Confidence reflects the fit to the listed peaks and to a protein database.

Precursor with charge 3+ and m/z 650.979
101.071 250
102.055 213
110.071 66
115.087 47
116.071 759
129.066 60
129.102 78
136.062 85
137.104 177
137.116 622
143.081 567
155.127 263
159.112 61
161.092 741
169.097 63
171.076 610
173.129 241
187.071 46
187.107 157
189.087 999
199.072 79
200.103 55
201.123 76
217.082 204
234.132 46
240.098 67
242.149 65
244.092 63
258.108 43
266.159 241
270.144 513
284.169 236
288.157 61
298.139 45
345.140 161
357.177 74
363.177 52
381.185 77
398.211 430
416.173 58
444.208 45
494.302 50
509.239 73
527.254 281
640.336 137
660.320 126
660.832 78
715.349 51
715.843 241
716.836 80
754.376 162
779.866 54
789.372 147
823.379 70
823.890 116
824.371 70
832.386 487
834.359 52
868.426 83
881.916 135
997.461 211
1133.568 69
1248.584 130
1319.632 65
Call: STVSEQADK(+8.01)ENNLENEK(+8.01) (prob. 99%)
Modified residues: a heavy SILAC label on K9 and a heavy SILAC label on K17
Molecular formula: C65[13C]12H127N19[15N]4O35
Calculated mass: 1949.9149 Da
Bonds covered: 13 of 16
Protein: Shugoshin 2 (SGO2, Q562F6)
Species: Homo sapiens
Neutral mass: 1949.915 Da
Peak identities: immonium Q = 101.071, immonium E = 102.055, y(1)-H2O = 137.116, y(1) = 155.127, internal VS-CO = 159.112, a(2) = 161.092, internal VS-H2O = 169.097, b(2)-H2O = 171.076, internal TV-CO = 173.129, internal AD = 187.071, internal VS = 187.107, b(2) = 189.087, internal SE-H2O = 199.072, internal QA = 200.103, internal TV = 201.123, internal SE = 217.082, internal EQ-H2O = 240.098, internal EN = 244.092, internal EQ = 258.108, y(2)-H2O = 266.159, b(3)-H2O = 270.144, y(2) = 284.169, b(3) = 288.157, internal SEQ = 345.140, b(4)-H2O = 357.177, y(3)-NH3 = 381.185, y(3) = 398.211, internal SEQA = 416.173, internal VSEQ = 444.208, y(4)-H2O = 509.239, y(4) = 527.254, y(5) = 640.336, y(11)^2 = 660.320, y(12)-H2O^2 = 715.349, y(12)-NH3^2 = 715.843, y(6) = 754.376, y(13)-H2O^2 = 779.866, y(14)-H2O^2 = 823.379, y(14)-NH3^2 = 823.890, y(14)^2 = 832.386, y(7) = 868.426, y(15)^2 = 881.916, y(8) = 997.461, y(9) = 1133.568, y(10) = 1248.584, y(11) = 1319.632

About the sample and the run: Sample organism: Homo sapiens. Recorded for this sample: strain: HEK293T; material: nuclear extract pull-down; extract: mononucleosome pull-down, in-gel digest; bait: H2AK119ub1 mononucleosome and unmodified H2A mononucleosome mixed. The proteins were cleaved with trypsin. Recorded with HCD fragmentation (instrument: Q Exactive).